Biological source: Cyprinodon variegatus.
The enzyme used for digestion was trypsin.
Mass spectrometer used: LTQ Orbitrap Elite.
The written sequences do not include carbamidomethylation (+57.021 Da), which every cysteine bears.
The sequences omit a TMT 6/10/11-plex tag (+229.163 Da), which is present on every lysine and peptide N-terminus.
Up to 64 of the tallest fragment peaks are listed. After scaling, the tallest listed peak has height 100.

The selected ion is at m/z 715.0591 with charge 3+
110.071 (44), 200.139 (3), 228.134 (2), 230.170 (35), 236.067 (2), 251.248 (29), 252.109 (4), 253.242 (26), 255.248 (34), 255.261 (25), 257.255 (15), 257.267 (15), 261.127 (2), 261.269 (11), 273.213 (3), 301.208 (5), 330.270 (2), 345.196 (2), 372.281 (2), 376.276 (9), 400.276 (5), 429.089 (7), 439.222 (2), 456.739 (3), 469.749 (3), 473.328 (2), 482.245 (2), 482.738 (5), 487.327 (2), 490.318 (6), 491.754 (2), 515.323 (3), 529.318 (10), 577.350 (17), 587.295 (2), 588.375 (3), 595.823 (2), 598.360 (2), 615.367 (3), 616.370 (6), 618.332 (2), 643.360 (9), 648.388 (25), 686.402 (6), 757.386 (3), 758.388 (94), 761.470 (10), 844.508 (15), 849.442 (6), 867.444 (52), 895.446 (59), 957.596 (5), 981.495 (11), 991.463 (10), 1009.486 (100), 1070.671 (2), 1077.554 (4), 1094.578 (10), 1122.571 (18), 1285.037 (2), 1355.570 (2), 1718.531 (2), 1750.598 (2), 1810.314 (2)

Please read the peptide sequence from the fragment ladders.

In neutral form, the 3+ precursor at m/z 715.0591 has a mass of 2142.155 Da.

Stepping through the y ions from the C-terminus, beginning from water plus a proton (19.018):
y1 376.276: +357.258 = K(+229.16)
y2 490.318: +114.042 = N
y3 577.350: +87.032 = S
y4 648.388: +71.038 = A
y5 761.470: +113.082 = L/I
Final y -> MH+: 1381.69 = residues left unassigned

The b series is read from the N-terminus and starts from a proton (1.007):
b1 301.208: +300.201 = A with the terminal +229.16
b2 400.276: +99.068 = V
b3 529.318: +129.042 = E
b4 643.360: +114.042 = N
b5 758.388: +115.028 = D
b6 895.446: +137.058 = H
b7 1009.486: +114.040 = N
b8 1122.571: +113.085 = L/I

The complement of y 761.470 lies 260.13 from b 1122.571: a gap consistent with L/I + M(+15.99), or P + Y

Combined: AVENDHNL<260.13>LASNK. These steps give only the mass of each gap. Mass does not tell L from I, so L stands for either.

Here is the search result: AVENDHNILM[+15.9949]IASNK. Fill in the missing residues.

The gap of 260.13 is LM[+15.9949], calculated 260.119.
The peptide's calculated mass is 2142.151 Da.

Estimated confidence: 99%
Identified fragments:
mz,ion
110.071,Imm-H
200.139,internal-NI-CO
228.134,internal-NI
230.170,whole tag
252.109,internal-HN
261.127,internal-LM[+15.9949]
273.213,a1
301.208,b1
372.281,a2
376.276,y1
400.276,b2
439.222,b6-H2O(2+)
490.318,y2
529.318,b3
577.350,y3
615.367,a4
618.332,b9(2+)
643.360,b4
648.388,y4
758.388,b5
761.470,y5
844.508,y6-CH4SO
895.446,b6
957.596,y7-CH4SO
981.495,a7
1009.486,b7
1070.671,y8-CH4SO
1094.578,a8
1122.571,b8